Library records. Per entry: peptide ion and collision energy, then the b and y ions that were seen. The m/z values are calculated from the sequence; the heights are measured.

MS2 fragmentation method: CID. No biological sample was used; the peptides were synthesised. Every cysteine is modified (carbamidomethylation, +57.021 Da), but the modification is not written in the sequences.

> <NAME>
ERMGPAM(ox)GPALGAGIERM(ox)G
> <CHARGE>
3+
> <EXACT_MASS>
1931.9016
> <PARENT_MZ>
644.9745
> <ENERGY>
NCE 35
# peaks
223.075;2 y2,
286.151;2 b2,
311.155;2 y5++,
339.666;2 y6++,
375.184;4 y7++,
379.176;8 y3,
395.173;4 b7++,
403.695;5 y8++,
417.191;2 b3,
423.683;3 b8++,
460.237;10 y9++,
472.210;5 b9++,
474.213;3 b4,
495.755;5 y10++,
507.728;9 b10++,
508.218;37 y4,
544.282;16 y11++,
564.270;100 b11++,
571.266;10 b5,
572.793;13 y12++,
592.781;33 b12++,
621.302;18 y5,
628.300;80 b13++,
656.810;12 b14++,
678.324;62 y6,
713.352;38 b15++,
730.355;5 y15++,
749.361;19 y7,
758.866;3 y16++,
777.874;14 b16++,
789.338;18 b7,
806.383;95 y8,
824.386;6 y17++,
846.360;5 b8,
855.924;38 b17++,
902.437;4 y18++,
919.467;11 y9,
929.442;2 b18++,
943.412;2 b9,
990.504;2 y10,
1014.450;4 b10,
1087.556;1 y11,
1127.534;5 b11,
1144.578;3 y12,
1184.555;1 b12
END

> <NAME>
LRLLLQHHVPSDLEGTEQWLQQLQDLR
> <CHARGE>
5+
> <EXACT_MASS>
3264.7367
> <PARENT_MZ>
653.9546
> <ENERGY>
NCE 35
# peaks
266.148;2 y4++,
270.192;1 b2,
288.203;18 y2,
322.690;6 y5++,
369.255;1 b6++,
386.719;7 y6++,
403.230;20 y3,
450.749;13 y7++,
470.605;18 b12+++,
506.314;2 b8++,
507.291;14 y8++,
508.300;21 b13+++,
531.289;76 y4,
551.314;100 b14+++,
555.848;11 b9++,
570.321;31 b15+++,
600.330;10 y9++,
604.375;22 b10++,
609.445;2 b5,
644.373;42 y5,
647.891;2 b11++,
664.359;4 y10++,
689.704;46 b18+++,
705.404;38 b12++,
728.881;12 y11++,
737.503;9 b6,
761.946;34 b13++,
772.431;42 y6,
779.405;9 y12++,
789.425;26 b20+++,
807.915;47 y13++,
826.468;46 b14++,
832.112;31 b21+++,
843.754;2 y21+++,
854.978;16 b15++,
872.437;16 y14++,
874.798;65 b22+++,
900.490;27 y7,
905.502;4 b16++,
912.492;12 b23+++,
970.023;6 b17++,
993.521;6 b25+++,
1013.574;3 y8,
1034.053;10 b18++,
1110.689;2 b9,
1127.092;2 b19++,
1128.069;1 y19++,
1183.634;1 b20++,
1199.653;1 y9
END

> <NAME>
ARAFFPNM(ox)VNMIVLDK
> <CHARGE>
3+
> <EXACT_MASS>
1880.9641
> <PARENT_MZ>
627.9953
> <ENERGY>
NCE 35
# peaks
228.146;2 b2,
262.140;12 y2,
294.192;1 y5++,
297.163;2 b5++,
299.183;2 b3,
345.690;5 b6++,
359.712;2 y6++,
375.224;20 y3,
402.711;6 b7++,
416.733;4 y7++,
446.251;7 b4,
466.268;7 y8++,
474.292;19 y4,
476.229;100 b8++,
525.763;60 b9++,
539.785;22 y9++,
582.785;20 b10++,
587.376;27 y5,
593.319;70 b5,
596.807;12 y10++,
645.333;65 y11++,
648.305;20 b11++,
690.372;3 b6,
704.847;21 b12++,
718.417;24 y6,
754.381;35 b13++,
804.415;16 b7,
810.923;32 b14++,
827.920;5 y14++,
832.460;86 y7,
868.437;20 b15++,
931.528;38 y8,
951.451;11 b8,
1050.519;3 b9,
1078.563;5 y9
END